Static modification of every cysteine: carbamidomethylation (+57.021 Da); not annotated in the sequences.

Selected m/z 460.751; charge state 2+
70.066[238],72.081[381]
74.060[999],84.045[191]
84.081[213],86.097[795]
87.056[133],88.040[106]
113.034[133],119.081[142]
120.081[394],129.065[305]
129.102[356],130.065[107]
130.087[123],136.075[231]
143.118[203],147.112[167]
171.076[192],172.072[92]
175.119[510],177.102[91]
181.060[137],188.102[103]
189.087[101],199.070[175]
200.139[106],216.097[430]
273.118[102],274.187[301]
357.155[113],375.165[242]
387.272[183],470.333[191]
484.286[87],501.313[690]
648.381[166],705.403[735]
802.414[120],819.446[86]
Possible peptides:
- TNGFNLVR: 0.99
Theoretical neutral mass: 919.4876 Da
Backbone bonds with an ion: 7 of 7
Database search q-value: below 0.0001
Neutral mass: 919.487 Da
Interpreted peaks: 72.08 -> V immonium, 74.06 -> a1, 86.10 -> L/I immonium, 87.06 -> N immonium, 120.08 -> F immonium, 172.07 -> int(NG), 175.12 -> y1, 188.10 -> a2, 199.07 -> b2-NH3, 216.10 -> b2, 273.12 -> b3, 274.19 -> y2, 387.27 -> y3, 484.29 -> y4-NH3, 501.31 -> y4, 648.38 -> y5, 705.40 -> y6, 802.41 -> y7-NH3, 819.45 -> y7

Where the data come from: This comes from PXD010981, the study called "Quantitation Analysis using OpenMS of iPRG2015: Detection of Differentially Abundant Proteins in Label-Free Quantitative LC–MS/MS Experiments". This one is from Saccharomyces cerevisiae. The sample: strain: S288c (ATCC 204508); material: tryptic digest of whole cells with spiked-in protein digests; spike-in mixture: sample 1. Proteolysis was carried out with trypsin. Setup: Q Exactive, HCD.